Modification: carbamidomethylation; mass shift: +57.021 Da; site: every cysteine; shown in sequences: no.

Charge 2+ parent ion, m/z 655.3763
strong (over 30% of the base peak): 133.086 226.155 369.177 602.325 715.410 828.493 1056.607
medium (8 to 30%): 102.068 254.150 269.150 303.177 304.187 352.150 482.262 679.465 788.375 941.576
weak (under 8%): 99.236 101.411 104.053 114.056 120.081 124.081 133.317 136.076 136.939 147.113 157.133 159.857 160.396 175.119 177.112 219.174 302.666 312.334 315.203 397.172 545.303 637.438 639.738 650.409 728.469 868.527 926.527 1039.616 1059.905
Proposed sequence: [Delta:H(2)C(2)]-NLDLLLGLEQR - 85%; else something unlisted - 15%
Error: -1.6 ppm | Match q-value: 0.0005 | Protein match: Septum site-determining protein MinD (minD, Q55900) | Protein positions: 45-55 | Organism: Synechocystis sp. | Neutral mass: 1308.738 Da
Labelled peaks: 175.119: y1 +R, 303.177: y2 +Q, 545.303: y4 +LE, 602.325: y5 +G, 715.410: y6 +L, 828.493: y7 +L, 941.576: y8 +L, 1056.607: y9 +D, 254.150: b2 +[Delta:H(2)C(2)]-NL, 369.177: b3 +D, 482.262: b4 +L, 352.150: b3-NH3, 226.155: a2

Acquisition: Sample: Synechocystis sp. PCC 6803 substr. GT-I. The sample: strain: PCC 6803 substrain GT-I; material: cells; medium: BG-11; setting: turbidostat photobioreactor, artificial day-night light regime, 7% CO2. For digestion, trypsin was used. The peptide ions were fragmented by HCD; the mass spectrometer was Q Exactive HF.